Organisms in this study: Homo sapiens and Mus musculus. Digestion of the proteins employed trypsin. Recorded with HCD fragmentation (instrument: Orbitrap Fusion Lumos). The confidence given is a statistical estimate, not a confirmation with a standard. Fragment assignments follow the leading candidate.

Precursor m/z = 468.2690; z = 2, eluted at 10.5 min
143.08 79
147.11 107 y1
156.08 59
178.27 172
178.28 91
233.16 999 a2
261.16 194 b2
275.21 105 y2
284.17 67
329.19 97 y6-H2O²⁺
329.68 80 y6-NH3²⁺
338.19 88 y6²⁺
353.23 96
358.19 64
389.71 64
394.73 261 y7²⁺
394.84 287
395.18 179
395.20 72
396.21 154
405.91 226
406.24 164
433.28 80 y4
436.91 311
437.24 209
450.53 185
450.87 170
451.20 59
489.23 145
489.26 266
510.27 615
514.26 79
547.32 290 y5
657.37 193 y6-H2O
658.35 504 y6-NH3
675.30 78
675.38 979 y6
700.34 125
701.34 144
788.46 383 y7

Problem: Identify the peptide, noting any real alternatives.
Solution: FLQNSAKK (confident, 99%)

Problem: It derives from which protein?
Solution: Little elongation complex subunit 2 (ICE2, Q659A1, Homo sapiens), residues 152 to 159; it is shared, with other genes numbering 1.